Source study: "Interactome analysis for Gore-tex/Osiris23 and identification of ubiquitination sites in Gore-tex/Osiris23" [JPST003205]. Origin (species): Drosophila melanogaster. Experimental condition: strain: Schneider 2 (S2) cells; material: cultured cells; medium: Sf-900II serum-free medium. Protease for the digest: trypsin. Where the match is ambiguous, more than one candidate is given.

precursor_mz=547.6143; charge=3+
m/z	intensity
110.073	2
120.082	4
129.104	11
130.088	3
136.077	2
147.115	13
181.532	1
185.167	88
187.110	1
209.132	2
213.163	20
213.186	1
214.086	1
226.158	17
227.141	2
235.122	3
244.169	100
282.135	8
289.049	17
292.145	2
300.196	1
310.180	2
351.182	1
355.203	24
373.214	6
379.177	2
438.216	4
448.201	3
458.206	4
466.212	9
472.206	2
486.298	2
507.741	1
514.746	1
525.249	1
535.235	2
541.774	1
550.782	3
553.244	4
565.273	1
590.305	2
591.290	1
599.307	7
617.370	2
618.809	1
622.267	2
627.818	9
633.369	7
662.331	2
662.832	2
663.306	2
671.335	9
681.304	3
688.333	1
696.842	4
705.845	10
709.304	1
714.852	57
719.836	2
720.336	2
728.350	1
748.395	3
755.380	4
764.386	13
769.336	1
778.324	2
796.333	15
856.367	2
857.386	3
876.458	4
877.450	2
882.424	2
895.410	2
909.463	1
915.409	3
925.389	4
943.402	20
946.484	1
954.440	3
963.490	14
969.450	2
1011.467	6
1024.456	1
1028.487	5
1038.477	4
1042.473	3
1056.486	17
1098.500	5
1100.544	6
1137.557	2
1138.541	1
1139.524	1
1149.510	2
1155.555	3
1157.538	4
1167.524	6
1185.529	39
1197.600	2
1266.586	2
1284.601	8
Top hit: LVSSGPHSQDFIEPK
Confidence: confident
Molecular formula: C73H113N19O24
Calculated mass: 1639.8206 Da
Intensity explained: 65%
Source protein: LD29322p (Dmel\CG8507, Q9VH64)
Protein positions: 273-287
Organism: Drosophila melanogaster
Ion assignments:
ion	m/z
H immonium	110.073
F immonium	120.082
y_1-18	129.104
y_1-17	130.088
y_1	147.115
a_2	185.167
y_3^2	187.110
b_2	213.163
y_2-18	226.158
y_2-17	227.141
PH internal	235.122
y_2	244.169
GPH internal	292.145
b_3	300.196
y_3-18	355.203
y_3	373.214
SGPH internal	379.177
y_4	486.298
y_9-18^2	541.774
y_9^2	550.782
y_10-18^2	590.305
y_10^2	599.307
y_11-18^2	618.809
y_11^2	627.818
y_5	633.369
y_12-18^2	662.331
y_12-18^2+i	662.832
y_12^2	671.335
y_13-18^2	705.845
y_13^2	714.852
y_6	748.395
y_14-18^2	755.380
y_14^2	764.386
y_7	876.458
y_8	963.490
y_9	1100.544
b_11-18	1137.557
b_11-17	1138.541
b_11	1155.555
y_10	1197.600